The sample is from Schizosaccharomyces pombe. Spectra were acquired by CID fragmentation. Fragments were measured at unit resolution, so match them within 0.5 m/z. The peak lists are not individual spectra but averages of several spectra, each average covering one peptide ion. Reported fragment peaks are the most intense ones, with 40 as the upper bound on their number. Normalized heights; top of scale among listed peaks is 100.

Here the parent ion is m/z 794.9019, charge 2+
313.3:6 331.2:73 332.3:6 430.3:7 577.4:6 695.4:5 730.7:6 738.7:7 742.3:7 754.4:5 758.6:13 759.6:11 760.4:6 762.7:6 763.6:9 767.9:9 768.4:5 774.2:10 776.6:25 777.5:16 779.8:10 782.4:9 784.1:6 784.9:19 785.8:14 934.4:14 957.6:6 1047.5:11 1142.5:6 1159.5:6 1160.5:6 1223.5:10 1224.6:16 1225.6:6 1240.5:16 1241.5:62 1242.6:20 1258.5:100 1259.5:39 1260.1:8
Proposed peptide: GQDQLLENNFVPSK
How sure: very high, 99%
Modifications: none
Chemical formula: C69H109N19O24
Calculated monoisotopic mass: 1587.7893 Da
Backbone bonds with an ion: 5 of 13
Taxon: Schizosaccharomyces pombe
Order taken from the database: G1-L5, E7-N9, P12-K14
Assigned peaks:
ion	m/z
b11+	1258.5
y3+	331.2
b11-NH3+	1241.5
b11+ iso1	1259.5
b11-NH3+ iso1	1242.6
b11-H2O+	1240.5
y8+	934.4
y9+	1047.5
y4+	430.3
b10+	1159.5
y5+	577.4